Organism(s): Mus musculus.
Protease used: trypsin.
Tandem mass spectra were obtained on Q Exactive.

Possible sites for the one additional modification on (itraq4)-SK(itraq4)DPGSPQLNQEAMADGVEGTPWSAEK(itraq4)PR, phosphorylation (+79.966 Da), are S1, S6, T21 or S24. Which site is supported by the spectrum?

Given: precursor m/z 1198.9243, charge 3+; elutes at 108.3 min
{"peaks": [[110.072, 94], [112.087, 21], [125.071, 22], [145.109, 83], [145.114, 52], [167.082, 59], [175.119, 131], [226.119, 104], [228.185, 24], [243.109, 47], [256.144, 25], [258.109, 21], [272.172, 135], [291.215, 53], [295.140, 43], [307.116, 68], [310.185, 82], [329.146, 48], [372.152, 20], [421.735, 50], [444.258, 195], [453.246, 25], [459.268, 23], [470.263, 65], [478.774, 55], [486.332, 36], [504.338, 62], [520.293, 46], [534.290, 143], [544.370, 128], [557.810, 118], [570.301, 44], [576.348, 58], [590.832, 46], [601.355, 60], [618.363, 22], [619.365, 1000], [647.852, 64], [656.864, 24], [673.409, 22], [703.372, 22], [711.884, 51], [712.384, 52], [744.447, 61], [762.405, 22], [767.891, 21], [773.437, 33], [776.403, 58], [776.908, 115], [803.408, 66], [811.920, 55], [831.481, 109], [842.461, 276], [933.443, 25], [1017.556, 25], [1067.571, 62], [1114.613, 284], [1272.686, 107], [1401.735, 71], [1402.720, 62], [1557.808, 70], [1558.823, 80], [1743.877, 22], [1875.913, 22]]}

It is on S6, making the peptide (itraq4)-SK(itraq4)DPGS(ph)PQLNQEAMADGVEGTPWSAEK(itraq4)PR. The observation of b3^2 at 310.185, b2 at 504.338 and b3 at 619.365 is consistent with S6 and inconsistent with S1. The modification must be on S6, not on T21, to fit y10 at 1272.686, y11 at 1401.735 and y13 at 1557.808. A modification at S6 accounts for y8^2 at 557.810, y6 at 831.481 and y8 at 1114.613, whereas one at S24 does not.

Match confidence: high
Fragment assignments: [(112.087, "immonium R-17"), (145.109, "tag ion"), (175.119, "y1"), (226.119, "internal PQ"), (243.109, "internal NQ"), (258.109, "internal QE"), (272.172, "y2"), (310.185, "b3^2"), (329.146, "internal QEA"), (372.152, "internal NQE"), (421.735, "b6-98^2"), (453.246, "internal PQLN"), (470.263, "b7-98^2"), (486.332, "b2-18"), (504.338, "b2"), (534.290, "b8-98^2"), (544.370, "y3"), (557.810, "y8^2"), (590.832, "b9-98^2"), (601.355, "b3-18"), (619.365, "b3"), (647.852, "b10-98^2"), (673.409, "y4"), (711.884, "b11-98^2"), (712.384, "b11-98^2 M+1"), (744.447, "y5"), (773.437, "b5"), (776.403, "b12-98^2"), (811.920, "b13-98^2"), (831.481, "y6"), (842.461, "b6-98"), (1017.556, "y7"), (1067.571, "b8-98"), (1114.613, "y8"), (1272.686, "y10"), (1401.735, "y11"), (1557.808, "y13"), (1558.823, "y13 M+1"), (1743.877, "y15")]